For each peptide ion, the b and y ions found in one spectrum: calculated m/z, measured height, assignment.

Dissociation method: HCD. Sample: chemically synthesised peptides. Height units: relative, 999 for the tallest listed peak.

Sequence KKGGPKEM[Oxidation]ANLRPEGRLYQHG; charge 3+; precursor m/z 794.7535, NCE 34
129.102	250	b2++
213.098	80	y2
257.197	60	b2
314.219	20	b3
341.157	10	y3
371.240	30	b4
468.293	10	b5
663.357	10	y11++
663.869	20	b12++
720.379	10	y12++
755.897	40	y13++
773.405	999	y6
829.415	20	y14++
830.427	50	y7
893.936	20	y15++
957.984	10	y16++
1006.510	40	y17++
1035.021	20	y18++
1056.522	80	y9
1063.532	170	y19++
1127.579	40	y20++

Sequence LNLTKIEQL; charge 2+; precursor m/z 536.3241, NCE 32
132.102	320	y1
228.134	999	b2
260.160	90	y2
341.218	90	b3
389.203	30	y3
442.266	40	b4
479.782	30	y8++
502.287	40	y4
570.361	140	b5
630.382	210	y5
683.445	60	b6
731.430	470	y6
812.488	120	b7
844.514	390	y7
940.546	90	b8
958.557	190	y8

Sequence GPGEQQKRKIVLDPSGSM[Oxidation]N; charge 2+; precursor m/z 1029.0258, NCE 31
155.081	10	b2
280.096	80	y2
341.146	10	b4
367.128	40	y3
424.150	40	y4
511.182	40	y5
597.263	20	b6
608.234	999	y6
611.357	20	b11++
667.899	20	b12++
723.261	130	y7
725.412	120	b13++
773.939	20	b14++
794.927	20	y14++
817.455	40	b15++
836.345	30	y8
845.965	40	b16++
858.957	20	y15++
881.459	40	b8
889.481	80	b17++
962.999	60	b18++
1009.554	30	b9
1122.638	80	b10
1221.706	100	b11
1334.790	160	b12
1449.817	749	b13

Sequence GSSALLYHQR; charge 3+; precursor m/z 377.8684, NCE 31
145.061	190	b2
175.119	200	y1
220.622	220	y3++
302.154	260	y4++
303.178	260	y2
358.696	230	y5++
415.238	170	y6++
440.236	549	y3
450.756	40	y7++
494.272	20	y8++
603.300	999	y4
716.384	569	y5
829.468	140	y6

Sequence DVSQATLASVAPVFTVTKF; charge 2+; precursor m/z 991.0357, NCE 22
166.086	48	y1
215.103	48	b2
294.181	48	y2
395.229	97	y3
494.297	97	y4
501.230	193	b5
595.345	97	y5
602.278	161	b6
715.362	193	b7
742.413	97	y6
786.399	403	b8
873.431	145	b9
883.988	113	y17++
938.535	596	y8
972.500	258	b10
1009.572	999	y9
1043.537	210	b11
1108.640	226	y10
1195.672	580	y11
1266.709	516	y12
1379.793	97	y13
1480.841	113	y14